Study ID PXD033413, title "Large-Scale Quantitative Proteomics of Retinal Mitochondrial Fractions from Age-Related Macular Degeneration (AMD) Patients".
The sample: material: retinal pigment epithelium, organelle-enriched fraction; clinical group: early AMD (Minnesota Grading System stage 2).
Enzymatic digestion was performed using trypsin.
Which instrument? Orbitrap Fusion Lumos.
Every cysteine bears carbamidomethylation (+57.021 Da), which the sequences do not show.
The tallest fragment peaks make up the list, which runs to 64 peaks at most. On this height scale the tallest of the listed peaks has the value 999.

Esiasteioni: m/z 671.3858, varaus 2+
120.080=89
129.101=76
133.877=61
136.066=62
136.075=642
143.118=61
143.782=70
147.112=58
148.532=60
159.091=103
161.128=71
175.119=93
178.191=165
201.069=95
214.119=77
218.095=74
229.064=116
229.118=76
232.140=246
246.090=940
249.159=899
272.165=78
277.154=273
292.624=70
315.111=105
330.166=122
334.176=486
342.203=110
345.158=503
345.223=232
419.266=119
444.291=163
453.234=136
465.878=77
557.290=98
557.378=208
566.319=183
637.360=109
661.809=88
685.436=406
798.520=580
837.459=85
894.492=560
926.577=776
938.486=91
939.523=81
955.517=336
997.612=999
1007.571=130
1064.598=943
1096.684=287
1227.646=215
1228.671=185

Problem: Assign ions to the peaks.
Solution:
175.119  y1
232.140  y2
345.223  y3
444.291  y4
557.378  y5
685.436  y6
798.520  y7
926.577  y8
997.612  y9
1096.684  y10
246.090  b2
345.158  b3
229.064  b2-NH3
218.095  a2
214.119  internal NV

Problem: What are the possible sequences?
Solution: MNVAQLQLVLGR (prob. 99%)

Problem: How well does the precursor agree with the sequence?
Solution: Taking 671.3872 as the calculated m/z, the error equals -2.1 ppm.

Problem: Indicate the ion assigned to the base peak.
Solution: What appears at m/z 997.612 is y9, namely the last 9 residues (AQLQLVLGR), charge 1+.

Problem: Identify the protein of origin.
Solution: G-protein-signaling modulator 1 (GPSM1, Q86YR5), residues 373 to 384.

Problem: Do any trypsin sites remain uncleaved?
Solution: No.